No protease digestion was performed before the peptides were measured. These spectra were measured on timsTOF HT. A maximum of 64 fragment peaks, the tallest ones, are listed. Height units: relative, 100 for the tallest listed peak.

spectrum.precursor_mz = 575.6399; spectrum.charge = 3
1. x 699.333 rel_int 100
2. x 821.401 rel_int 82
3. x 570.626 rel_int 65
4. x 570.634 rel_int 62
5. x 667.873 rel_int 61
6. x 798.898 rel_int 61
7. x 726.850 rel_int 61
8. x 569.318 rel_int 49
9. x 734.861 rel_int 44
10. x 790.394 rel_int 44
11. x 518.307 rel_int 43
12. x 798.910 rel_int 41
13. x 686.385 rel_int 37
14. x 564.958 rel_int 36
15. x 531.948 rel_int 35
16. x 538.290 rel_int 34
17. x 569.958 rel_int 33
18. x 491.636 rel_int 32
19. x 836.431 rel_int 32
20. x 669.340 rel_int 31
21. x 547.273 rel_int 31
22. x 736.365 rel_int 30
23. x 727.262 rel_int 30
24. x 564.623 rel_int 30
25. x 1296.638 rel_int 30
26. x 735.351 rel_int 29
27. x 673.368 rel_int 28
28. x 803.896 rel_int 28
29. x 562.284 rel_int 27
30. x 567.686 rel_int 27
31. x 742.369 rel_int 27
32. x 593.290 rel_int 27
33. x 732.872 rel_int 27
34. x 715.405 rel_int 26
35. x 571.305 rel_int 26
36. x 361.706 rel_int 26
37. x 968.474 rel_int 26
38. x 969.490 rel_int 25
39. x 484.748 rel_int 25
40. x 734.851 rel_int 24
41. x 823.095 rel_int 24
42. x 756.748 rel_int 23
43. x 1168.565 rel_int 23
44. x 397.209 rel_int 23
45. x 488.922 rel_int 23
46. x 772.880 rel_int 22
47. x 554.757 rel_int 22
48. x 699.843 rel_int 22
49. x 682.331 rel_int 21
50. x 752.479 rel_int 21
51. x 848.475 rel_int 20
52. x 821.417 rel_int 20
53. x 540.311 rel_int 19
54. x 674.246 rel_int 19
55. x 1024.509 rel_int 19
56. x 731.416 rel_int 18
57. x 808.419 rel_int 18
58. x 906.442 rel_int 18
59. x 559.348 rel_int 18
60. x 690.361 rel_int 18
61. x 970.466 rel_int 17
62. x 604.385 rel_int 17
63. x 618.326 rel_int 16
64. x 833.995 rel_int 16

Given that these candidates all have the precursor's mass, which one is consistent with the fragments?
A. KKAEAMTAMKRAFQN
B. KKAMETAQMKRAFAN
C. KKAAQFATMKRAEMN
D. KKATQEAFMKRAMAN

Answer: D

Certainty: confident
Peak labels:
* 699.333 = y12++
* 798.898 = y14++
* 790.394 = y14-NH3++
* 686.385 = b6
* 569.958 = parent-NH3+++
* 1296.638 = y11
* 735.351 = y13++ 13C
* 562.284 = y5
* 968.474 = y8
* 484.748 = y8++
* 734.851 = y13++
* 1168.565 = y10
* 821.417 = y7
* 540.311 = b5-NH3
* 690.361 = y6